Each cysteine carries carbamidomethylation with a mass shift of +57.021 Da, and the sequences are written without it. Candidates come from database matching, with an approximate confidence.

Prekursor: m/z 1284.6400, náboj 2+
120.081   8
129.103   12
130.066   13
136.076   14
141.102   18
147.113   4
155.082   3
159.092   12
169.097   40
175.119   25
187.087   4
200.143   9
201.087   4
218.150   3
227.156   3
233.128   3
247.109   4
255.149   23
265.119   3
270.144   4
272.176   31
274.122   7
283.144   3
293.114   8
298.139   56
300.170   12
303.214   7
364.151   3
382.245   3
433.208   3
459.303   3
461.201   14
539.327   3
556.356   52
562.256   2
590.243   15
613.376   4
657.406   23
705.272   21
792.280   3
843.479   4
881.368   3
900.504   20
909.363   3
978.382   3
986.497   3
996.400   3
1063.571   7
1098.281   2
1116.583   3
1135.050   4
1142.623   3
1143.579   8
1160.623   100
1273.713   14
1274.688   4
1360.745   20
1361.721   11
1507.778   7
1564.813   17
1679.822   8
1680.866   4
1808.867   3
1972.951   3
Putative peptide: WLPAEYEDGFSLPYGWTPGVKR
Assignment confidence: 90%
PTMs: none | Elemental formula: C123H170N28O33 | Calculated mass: 2567.2485 Da | Protein match: Myeloperoxidase (MPO, P05164) | Residues: 198-219 | Order taken from the database: W1-L2, P3-E5, G19-V20
Assigned peaks: {"Imm-F": 120.08, "Imm-Y": 136.08, "int PA-CO": 141.10, "int PG": 155.08, "Imm-W": 159.09, "int PA": 169.10, "y1": 175.12, "int AE": 201.09, "int EY-CO": 265.12, "a2": 272.18, "int EY": 293.11, "int PAE": 298.14, "b2": 300.17, "y2": 303.21, "int AEY": 364.15, "int PGVK": 382.25, "y4": 459.30, "int PAEY": 461.20, "y5-NH3": 539.33, "y5": 556.36, "int PAEYE": 590.24, "y6": 657.41, "int PAEYED": 705.27, "y7": 843.48, "y8": 900.50, "y17 2+": 986.50, "y9": 1063.57, "y20 2+": 1135.05, "y10-H2O": 1142.62, "y10-NH3": 1143.58, "y10": 1160.62, "y11": 1273.71, "y12": 1360.75, "y13": 1507.78, "y14": 1564.81, "y15": 1679.82, "y16": 1808.87}

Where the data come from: The sample under study is from Homo sapiens. The sample: material: peripheral blood mononuclear cells; treatment: inflammatory stimulation plus dexamethasone; extract: nuclear proteins; method: Q Exactive LC-MS/MS. Enzyme: trypsin. Method used for fragmentation: HCD.